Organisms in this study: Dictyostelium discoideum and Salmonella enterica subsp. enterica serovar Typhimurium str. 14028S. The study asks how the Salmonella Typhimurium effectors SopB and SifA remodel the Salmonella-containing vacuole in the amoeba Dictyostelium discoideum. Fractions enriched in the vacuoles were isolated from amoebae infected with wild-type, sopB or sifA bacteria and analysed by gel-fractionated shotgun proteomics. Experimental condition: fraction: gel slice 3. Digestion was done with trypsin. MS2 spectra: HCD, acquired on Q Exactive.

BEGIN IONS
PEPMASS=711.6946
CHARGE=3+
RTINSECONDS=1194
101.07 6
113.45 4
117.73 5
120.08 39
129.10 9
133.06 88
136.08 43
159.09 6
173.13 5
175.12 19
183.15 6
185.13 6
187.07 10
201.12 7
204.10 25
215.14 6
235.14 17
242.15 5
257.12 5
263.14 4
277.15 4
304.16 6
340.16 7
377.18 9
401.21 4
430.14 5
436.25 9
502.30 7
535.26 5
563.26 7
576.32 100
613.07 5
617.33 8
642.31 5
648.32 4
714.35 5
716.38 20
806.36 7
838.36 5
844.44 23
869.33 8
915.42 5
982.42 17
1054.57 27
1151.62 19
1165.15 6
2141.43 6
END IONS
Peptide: IYGPC(cam)DYIPPIQVDVVER, 99%
Chemical formula: C97H149N23O29S | Theoretical neutral mass: 2132.0612 Da | Share of listed intensity explained: 50% | Backbone bonds with an ion: 10 of 17 | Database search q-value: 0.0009 | Protein match: Major vault protein beta (mvpB, P54659) | Residues: 368-385 | Species: Dictyostelium discoideum | Neutral mass: 2132.062 Da | Peptide ends: one end was not made by the enzyme | Residues whose order the peaks leave open: I1-Y2, G3-Y7, P10-I11
Explained peaks:
m/z 175.12: y1
m/z 304.16: y2
m/z 502.30: y4
m/z 617.33: y5
m/z 716.38: y6
m/z 844.44: y7
m/z 1054.57: y9
m/z 1151.62: y10
m/z 576.32: y10²⁺
m/z 277.15: b2
m/z 869.33: b7
m/z 982.42: b8
m/z 242.15: int. IQ
m/z 430.14: int. GPC(cam)D
m/z 436.25: int. PPIQ
m/z 101.07: Q immonium
m/z 136.08: Y immonium